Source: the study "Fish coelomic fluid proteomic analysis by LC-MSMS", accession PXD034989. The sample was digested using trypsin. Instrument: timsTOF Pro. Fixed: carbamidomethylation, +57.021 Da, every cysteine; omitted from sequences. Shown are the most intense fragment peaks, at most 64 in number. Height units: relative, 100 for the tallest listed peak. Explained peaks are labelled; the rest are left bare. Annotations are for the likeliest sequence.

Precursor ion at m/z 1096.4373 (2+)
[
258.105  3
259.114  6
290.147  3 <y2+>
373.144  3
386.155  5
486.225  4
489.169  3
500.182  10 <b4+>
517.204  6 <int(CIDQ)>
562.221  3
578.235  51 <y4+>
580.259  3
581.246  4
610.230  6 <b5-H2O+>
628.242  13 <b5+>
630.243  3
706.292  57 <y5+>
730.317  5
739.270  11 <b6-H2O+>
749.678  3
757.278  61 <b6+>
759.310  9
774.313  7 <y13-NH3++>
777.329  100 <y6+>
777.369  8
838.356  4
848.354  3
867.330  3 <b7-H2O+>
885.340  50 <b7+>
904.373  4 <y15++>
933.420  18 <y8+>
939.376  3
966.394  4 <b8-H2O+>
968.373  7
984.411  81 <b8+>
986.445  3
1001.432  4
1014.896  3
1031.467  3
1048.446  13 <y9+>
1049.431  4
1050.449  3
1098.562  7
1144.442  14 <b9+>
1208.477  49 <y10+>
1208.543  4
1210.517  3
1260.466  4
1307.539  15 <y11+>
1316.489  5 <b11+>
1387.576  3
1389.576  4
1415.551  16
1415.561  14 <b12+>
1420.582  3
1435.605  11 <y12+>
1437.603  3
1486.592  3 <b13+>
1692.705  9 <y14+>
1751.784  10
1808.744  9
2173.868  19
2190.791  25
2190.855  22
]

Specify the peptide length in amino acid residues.
Residue count: 18.

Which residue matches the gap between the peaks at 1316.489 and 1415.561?
The two peaks differ by 99.072; this matches valine (V), residue mass 99.068.

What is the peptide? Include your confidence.
1. (pyro)-QCIDQEQVCDGVAQCQDR (confidence 99%)

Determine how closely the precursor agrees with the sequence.
We calculate m/z 1096.4437, so the error is -5.8 ppm.

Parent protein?
Prolow-density lipoprotein receptor-related protein 1 isoform X1 (LOC106580049, A0A1S3NKZ3, Salmo salar), residues 78 to 95; the same sequence is also encoded elsewhere (other genes: 1).

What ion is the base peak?
Peak at m/z 777.329, assigned y6+: the last 6 residues (AQCQDR), charge 1+.

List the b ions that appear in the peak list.
b4, b5, b6, b7, b8, b9, b11, b12 and b13.